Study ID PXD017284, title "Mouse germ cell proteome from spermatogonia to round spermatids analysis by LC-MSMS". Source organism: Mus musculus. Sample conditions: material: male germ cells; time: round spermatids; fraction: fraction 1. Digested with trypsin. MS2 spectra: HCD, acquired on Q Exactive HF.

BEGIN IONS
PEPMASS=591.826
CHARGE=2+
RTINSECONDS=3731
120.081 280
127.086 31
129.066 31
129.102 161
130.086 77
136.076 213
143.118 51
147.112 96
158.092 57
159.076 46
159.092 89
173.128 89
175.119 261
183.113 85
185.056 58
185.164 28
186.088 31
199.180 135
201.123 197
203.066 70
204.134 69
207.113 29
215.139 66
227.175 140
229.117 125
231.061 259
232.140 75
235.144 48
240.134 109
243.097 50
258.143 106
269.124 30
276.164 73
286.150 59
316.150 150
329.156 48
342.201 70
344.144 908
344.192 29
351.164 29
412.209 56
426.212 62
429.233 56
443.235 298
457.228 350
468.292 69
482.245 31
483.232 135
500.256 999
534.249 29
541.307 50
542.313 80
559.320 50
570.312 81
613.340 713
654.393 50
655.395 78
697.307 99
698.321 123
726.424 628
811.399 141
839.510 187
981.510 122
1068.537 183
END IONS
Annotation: 175.119 = y1 +R | 443.235 = y4 +PGN | 500.256 = y5 +G | 613.340 = y6 +I | 726.424 = y7 +L | 839.510 = y8 +L | 231.061 = b2 +DD | 344.144 = b3 +L | 457.228 = b4 +L | 570.312 = b5 +L | 158.092 = y1-NH3 | 329.156 = y3-NH3 | 426.212 = y4-NH3 | 483.232 = y5-NH3 | 203.066 = a2 | 316.150 = a3 | 429.233 = a4 | 199.180 = internal LL-CO | 201.123 = internal DL-CO | 227.175 = internal LL | 229.117 = internal DL | 269.124 = internal PGN | 342.201 = internal DLL
Best candidate: DDLLLIGPGNR [almost certain]
Modifications: none
Chemical formula: C51H87N15O17
Explained intensity: 65%
From protein: Nuclear pore membrane glycoprotein 210-like (Nup210l, Q9D2F7)
Position in protein: 1430-1440
Organism: Mus musculus
Measured neutral mass: 1181.637 Da
Residues the ladder does not order: P8-N10